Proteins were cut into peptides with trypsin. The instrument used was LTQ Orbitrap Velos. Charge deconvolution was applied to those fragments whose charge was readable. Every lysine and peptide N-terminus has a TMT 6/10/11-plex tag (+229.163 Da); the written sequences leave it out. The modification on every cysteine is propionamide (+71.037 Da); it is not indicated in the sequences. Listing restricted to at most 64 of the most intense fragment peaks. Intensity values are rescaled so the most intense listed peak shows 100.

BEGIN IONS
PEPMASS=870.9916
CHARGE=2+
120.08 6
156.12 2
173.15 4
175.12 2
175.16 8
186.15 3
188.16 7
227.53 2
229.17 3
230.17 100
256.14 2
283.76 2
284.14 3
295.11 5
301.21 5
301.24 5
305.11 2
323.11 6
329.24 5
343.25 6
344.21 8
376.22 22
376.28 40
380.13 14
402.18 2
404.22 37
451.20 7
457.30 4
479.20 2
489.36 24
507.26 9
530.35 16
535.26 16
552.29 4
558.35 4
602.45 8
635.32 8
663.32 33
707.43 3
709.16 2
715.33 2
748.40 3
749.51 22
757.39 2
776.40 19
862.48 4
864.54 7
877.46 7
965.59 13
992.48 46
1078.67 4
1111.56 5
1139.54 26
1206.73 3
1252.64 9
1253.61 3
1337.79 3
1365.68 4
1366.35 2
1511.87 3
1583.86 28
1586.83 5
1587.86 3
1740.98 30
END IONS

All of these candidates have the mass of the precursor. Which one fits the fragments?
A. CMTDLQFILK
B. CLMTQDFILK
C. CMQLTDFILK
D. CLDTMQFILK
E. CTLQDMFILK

C; CMQLTDFILK. Number of matched b and y ions: 12 for A, 12 for B, 17 for C, 10 for D and 10 for E.

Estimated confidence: 99%
Labelled peaks:
  120.08 Imm-F
  230.17 intact tag
  376.22 a1
  376.28 y1
  404.22 b1
  489.36 y2
  507.26 a2
  535.26 b2
  602.45 y3
  635.32 a3
  663.32 b3
  748.40 a4
  749.51 y4
  776.40 b4
  862.48 prec-17^2
  864.54 y5
  877.46 b5
  965.59 y6
  992.48 b6
  1078.67 y7
  1139.54 b7
  1206.73 y8
  1252.64 b8
  1337.79 y9
  1740.98 prec